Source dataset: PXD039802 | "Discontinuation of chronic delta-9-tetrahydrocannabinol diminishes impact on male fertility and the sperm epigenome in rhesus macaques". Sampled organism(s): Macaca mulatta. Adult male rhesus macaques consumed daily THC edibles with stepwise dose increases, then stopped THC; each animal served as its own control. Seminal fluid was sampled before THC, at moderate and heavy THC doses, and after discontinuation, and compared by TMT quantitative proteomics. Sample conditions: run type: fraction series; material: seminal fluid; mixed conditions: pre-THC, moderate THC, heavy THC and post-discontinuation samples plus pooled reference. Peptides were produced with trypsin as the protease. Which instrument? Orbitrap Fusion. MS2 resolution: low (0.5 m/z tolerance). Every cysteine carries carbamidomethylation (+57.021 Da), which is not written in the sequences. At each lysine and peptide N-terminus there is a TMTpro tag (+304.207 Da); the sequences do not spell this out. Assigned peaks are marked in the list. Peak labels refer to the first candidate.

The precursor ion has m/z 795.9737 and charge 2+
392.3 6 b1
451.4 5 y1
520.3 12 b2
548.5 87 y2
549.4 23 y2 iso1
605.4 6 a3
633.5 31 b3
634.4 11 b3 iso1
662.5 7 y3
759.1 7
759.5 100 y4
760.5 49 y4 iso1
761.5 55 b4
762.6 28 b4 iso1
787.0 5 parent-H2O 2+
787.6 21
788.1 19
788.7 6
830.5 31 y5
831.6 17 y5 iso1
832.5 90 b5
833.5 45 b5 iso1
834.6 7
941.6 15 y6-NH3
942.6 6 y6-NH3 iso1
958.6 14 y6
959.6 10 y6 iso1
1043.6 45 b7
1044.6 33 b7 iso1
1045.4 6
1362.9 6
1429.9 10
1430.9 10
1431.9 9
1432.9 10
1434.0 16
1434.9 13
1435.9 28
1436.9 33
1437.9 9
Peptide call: SQIQAPNPK
Est. probability: 0.99
Runners-up: none close
Formula: C58[13C]14H121N15[15N]4O20; Calculated mass: 1589.9386 Da; Mass error: -3.6 ppm; Cleavages seen: 8 of 8; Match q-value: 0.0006; Measured neutral mass: 1589.933 Da; Residues whose order the peaks leave open: none